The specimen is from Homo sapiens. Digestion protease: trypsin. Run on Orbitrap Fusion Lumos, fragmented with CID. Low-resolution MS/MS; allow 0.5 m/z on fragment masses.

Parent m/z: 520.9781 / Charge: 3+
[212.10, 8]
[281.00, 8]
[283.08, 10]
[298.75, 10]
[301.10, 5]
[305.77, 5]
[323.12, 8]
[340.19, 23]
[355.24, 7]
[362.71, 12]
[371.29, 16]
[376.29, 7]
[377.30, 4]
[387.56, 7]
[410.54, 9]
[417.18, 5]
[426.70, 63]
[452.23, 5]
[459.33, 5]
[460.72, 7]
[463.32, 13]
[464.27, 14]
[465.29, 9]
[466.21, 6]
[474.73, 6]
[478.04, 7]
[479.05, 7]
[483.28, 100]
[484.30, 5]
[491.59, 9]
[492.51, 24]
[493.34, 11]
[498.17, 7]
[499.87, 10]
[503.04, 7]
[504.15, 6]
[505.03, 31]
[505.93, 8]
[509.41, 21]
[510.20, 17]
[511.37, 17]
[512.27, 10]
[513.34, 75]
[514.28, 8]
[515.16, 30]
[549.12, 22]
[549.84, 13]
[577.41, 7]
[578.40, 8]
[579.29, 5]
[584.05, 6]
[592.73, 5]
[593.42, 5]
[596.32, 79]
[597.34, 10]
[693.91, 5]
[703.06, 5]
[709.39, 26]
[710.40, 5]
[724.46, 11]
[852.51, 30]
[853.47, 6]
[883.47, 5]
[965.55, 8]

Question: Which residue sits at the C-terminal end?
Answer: That is arginine (R).

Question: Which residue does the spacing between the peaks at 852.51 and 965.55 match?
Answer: The match is leucine or isoleucine (L/I): gap 113.04, residue mass 113.08.

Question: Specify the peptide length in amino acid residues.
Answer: Residue count: 12.

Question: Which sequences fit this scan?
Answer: (+229.16)-LGLPNQLLGNHR
Confidence in the match: very high

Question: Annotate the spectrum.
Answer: y(5)^2+ = 298.75; y(6)^2+ = 355.24; b(5)^2+ = 362.71; b(6)^2+ = 426.70; y(4) = 483.28; y(4) M+1 = 484.30; b(3) = 513.34; b(3) M+1 = 514.28; precursor-H2O^3+ = 515.16; y(5)-H2O = 578.40; y(5) = 596.32; y(5) M+1 = 597.34; b(11)^2+ = 693.91; y(6) = 709.39; y(6) M+1 = 710.40; b(5) = 724.46; b(6) = 852.51; b(6) M+1 = 853.47; b(7) = 965.55

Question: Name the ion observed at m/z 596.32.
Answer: The ion y(5) accounts for m/z 596.32: the last 5 residues (LGNHR), charge 1+.